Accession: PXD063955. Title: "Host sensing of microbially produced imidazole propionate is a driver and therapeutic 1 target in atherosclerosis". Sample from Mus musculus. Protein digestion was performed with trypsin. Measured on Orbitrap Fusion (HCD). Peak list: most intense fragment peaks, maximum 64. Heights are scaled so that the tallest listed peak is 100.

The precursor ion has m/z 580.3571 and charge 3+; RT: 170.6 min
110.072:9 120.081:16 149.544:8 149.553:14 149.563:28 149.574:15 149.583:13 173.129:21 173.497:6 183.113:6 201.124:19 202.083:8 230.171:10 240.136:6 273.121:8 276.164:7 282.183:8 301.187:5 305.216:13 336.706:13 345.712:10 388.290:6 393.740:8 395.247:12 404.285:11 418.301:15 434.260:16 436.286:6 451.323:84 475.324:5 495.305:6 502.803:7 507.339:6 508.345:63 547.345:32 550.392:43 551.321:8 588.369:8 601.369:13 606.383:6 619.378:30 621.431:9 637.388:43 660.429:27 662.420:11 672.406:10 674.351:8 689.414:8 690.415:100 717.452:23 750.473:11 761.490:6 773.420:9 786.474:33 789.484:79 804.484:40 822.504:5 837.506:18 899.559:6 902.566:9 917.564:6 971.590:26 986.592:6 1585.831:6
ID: [TMTpro]-EIIGSLSNAVK[TMTpro]
Confidence: 0.99
Next best: nothing close
Chemical formula: C65[13C]14H137N15[15N]4O23; Calculated monoisotopic mass: 1738.0486 Da; Precursor error: +0.5 ppm; Matched intensity: 31%; Cleavages seen: 9 of 10; Precursor neutral mass: 1738.049 Da
Peaks accounted for: 273.121 internal SNA, 305.216 tag ion, 434.260 b1, 451.323 y1, 547.345 b2, 550.392 y2, 621.431 y3, 660.429 b3, 717.452 b4, 786.474 b5-H2O, 804.484 b5, 822.504 y5, 899.559 b6-H2O, 917.564 b6, 986.592 b7-H2O
Likely interfering peptide: [TMTpro]-LGGSAVISLEGK[TMTpro], 3+, precursor 580.36. Ions: 475.324 b2, 508.345 y2, 619.378 b4, 637.388 y3, 690.415 b5, 750.473 y4, 789.484 b6, 837.506 y5, 902.566 b7